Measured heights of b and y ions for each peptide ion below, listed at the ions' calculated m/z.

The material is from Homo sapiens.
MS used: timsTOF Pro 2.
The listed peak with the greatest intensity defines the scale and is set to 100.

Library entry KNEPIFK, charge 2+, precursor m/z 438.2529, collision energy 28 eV
294.181 76 y2
372.188 59 b3
407.265 74 y3
469.241 80 b4
504.318 100 y4
582.325 29 b5
633.361 62 y5
729.393 72 b6
747.404 54 y6

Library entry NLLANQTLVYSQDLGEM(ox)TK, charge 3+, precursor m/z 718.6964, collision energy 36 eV
228.134 79 b2
341.218 62 b3
395.196 100 y3
412.255 26 b4
524.238 44 y4
581.260 33 y5
594.266 61 y10²⁺
654.357 57 b6
694.344 84 y6
755.405 43 b7
809.371 38 y7
868.489 32 b8
937.430 49 y8
963.977 51 y17²⁺
967.557 19 b9
1024.462 43 y9
1187.525 47 y10
1286.593 18 y11

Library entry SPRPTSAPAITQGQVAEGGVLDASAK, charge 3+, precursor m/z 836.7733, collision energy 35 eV
305.182 36 y3
397.711 66 b8²⁺
433.230 49 b9²⁺
604.325 42 b12²⁺
604.330 11 y6
622.828 38 y13²⁺
632.836 39 b13²⁺
696.865 100 b14²⁺
697.363 44 b7
703.398 26 y7
746.399 11 b15²⁺
760.420 33 y8
765.892 42 y16²⁺
781.918 72 b16²⁺
817.441 18 y9
846.439 23 b17²⁺
865.453 19 b9
874.950 30 b18²⁺
903.461 40 b19²⁺
906.479 16 y19²⁺
946.484 21 y10
952.995 27 b20²⁺
978.537 33 b10
985.513 26 y21²⁺
1009.537 19 b21²⁺
1017.521 46 y11
1079.584 29 b11
1116.589 24 y12
1207.643 14 b12

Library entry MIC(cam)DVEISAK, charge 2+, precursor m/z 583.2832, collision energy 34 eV
245.132 45 b2
305.182 22 y3
405.162 49 b3
418.266 29 y4
520.189 34 b4
547.309 64 y5
619.258 37 b5
646.377 17 y6
748.300 34 b6
761.404 83 y7
921.435 100 y8
1034.519 37 y9

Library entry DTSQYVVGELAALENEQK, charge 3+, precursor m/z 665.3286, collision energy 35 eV
275.171 54 y2
404.214 39 y3
416.214 68 y7²⁺
432.173 34 b4
508.275 42 y9²⁺
518.257 34 y4
595.236 26 b5
647.299 66 y5
694.304 35 b6
760.384 66 y6
793.373 34 b7
831.421 100 y7
850.394 11 b8
902.458 41 y8
979.437 30 b9
1015.542 28 y9
1092.521 8 b10
1163.558 19 b11
1300.674 9 y12

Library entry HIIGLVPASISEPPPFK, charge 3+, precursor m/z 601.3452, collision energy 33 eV
251.150 32 b2
364.234 41 b3
391.234 35 y3
421.256 38 b4
444.769 37 b9²⁺
488.287 70 y4
534.340 35 b5
585.314 91 y11²⁺
585.340 100 y5
633.408 57 b6
634.848 47 y12²⁺
706.401 41 b14²⁺
714.382 23 y6
801.414 18 y7
801.498 27 b8
888.530 15 b9
914.498 35 y8
1001.530 17 y9
1072.567 24 y10
1169.620 22 y11
1217.689 19 b12

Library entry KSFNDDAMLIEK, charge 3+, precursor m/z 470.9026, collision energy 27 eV
239.126 15 b4²⁺
276.155 36 y2
317.186 13 y5²⁺
363.203 7 b3
389.239 48 y3
477.246 17 b4
502.324 72 y4
592.273 46 b5
633.364 100 y5
641.803 16 y11²⁺
704.401 66 y6
707.299 67 b6
778.337 94 b7
819.428 9 y7
909.377 12 b8
934.455 7 y8
1022.461 16 b9